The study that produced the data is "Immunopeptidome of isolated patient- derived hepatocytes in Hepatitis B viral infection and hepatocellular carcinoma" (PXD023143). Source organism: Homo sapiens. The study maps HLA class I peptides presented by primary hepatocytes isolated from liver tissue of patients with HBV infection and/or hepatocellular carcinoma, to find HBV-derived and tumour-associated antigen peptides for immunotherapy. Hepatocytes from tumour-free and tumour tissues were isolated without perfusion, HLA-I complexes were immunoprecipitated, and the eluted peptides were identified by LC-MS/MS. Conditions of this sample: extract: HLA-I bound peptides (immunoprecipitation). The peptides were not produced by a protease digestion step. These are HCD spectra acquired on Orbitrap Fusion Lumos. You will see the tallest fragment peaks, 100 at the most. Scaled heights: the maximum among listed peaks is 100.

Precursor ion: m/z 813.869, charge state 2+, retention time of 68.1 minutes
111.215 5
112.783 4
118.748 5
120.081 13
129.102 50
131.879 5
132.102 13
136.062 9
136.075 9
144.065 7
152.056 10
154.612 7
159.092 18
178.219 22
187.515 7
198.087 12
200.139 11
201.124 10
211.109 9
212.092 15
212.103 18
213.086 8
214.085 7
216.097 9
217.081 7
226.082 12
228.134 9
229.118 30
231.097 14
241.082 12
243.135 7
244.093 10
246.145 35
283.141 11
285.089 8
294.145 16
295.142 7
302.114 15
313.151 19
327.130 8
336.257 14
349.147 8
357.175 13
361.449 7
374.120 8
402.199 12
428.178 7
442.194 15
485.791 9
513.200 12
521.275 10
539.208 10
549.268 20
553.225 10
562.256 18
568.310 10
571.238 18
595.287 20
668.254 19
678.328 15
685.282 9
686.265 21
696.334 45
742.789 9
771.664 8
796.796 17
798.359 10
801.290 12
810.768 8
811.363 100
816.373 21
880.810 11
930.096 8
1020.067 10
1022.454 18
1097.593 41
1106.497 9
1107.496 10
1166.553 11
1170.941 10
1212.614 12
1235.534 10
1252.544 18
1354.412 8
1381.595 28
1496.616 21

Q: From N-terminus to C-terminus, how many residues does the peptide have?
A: Its length is 14 residues.

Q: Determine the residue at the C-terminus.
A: L/I, that is, leucine or isoleucine.

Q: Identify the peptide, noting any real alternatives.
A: DTKGFFDPNTEENL, 0.99

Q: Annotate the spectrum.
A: 132.102 (y1), 246.145 (y2), 816.373 (y7), 217.081 (b2), 402.199 (b4), 549.268 (b5), 696.334 (b6), 811.363 (b7), 1022.454 (b9), 562.256 (b10++), 1252.544 (b11), 1381.595 (b12), 228.134 (y2-H2O), 229.118 (y2-NH3), 357.175 (y3-H2O), 798.359 (y7-H2O), 678.328 (b6-H2O), 1235.534 (b11-NH3), 521.275 (a5), 295.142 (PNT-H2O internal), 313.151 (PNT internal), 327.130 (DPN internal), 428.178 (DPNT internal), 442.194 (PNTE internal), 571.238 (PNTEE internal), 685.282 (PNTEEN internal), 120.081 (imm(F))

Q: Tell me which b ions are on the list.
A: b2, b4, b5, b6, b7, b9, b10, b11 and b12.